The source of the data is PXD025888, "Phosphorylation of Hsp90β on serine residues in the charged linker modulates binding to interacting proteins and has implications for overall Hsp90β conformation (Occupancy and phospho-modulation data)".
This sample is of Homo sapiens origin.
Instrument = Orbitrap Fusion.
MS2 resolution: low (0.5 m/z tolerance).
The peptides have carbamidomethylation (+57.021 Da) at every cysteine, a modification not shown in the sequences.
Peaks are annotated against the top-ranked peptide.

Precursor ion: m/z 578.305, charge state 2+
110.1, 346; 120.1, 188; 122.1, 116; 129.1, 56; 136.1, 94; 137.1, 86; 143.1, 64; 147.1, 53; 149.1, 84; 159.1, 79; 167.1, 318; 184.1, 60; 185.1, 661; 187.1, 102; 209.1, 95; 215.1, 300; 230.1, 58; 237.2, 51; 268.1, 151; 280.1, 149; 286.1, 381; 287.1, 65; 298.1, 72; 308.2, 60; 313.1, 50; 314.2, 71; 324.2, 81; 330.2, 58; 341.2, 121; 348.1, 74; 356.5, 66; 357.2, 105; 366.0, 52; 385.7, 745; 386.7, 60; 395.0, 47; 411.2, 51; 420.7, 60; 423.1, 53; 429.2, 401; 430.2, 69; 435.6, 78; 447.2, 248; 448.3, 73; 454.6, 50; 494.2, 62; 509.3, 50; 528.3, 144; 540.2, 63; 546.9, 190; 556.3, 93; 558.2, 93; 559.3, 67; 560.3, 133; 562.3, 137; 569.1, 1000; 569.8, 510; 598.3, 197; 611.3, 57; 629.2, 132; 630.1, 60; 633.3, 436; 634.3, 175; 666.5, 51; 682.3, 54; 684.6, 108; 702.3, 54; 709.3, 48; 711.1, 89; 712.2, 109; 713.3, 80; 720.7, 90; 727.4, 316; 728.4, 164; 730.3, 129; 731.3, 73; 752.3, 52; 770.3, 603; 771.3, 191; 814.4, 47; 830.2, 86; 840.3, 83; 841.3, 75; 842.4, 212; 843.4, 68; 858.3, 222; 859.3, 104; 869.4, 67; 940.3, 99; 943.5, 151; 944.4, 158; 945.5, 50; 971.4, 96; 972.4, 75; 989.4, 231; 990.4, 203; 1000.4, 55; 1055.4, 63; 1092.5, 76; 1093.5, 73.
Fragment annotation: y1 = 185.1; y2 = 298.1; y5 = 598.3; y6 = 727.4; y7 = 842.4; y8 = 989.4; b2 = 314.2; b3 = 429.2; b4 = 558.2; b5 = 629.2; b6 = 730.3; b7 = 858.3; b8 = 971.4; y1-H2O = 167.1; y4-H2O = 509.3; y6-H2O = 709.3; b3-H2O = 411.2; b4-H2O = 540.2; b5-H2O = 611.3; b6-H2O = 712.2; b7-H2O = 840.3; a2 = 286.1; a6 = 702.3; a8 = 943.5; y2-H2O or b4 2+ = 280.1; precursor-H2O 2+ = 569.1; immonium F = 120.1; b3 isotope = 430.2; b5 isotope = 630.1; y6 isotope = 728.4; b6 isotope = 731.3; y7 isotope = 843.4; b7 isotope = 859.3
Putative IDs:
1. R[Label:13C(6)15N(4)]FDEATQLR[Label:13C(6)15N(4)] (prob. 99%)
PTMs: a heavy SILAC label on R1 and a heavy SILAC label on R9 | Molecular formula: C36[13C]12H78N8[15N]8O16 | Calculated mass: 1154.5947 Da | Bonds covered: 8 of 8 | Neutral mass: 1154.595 Da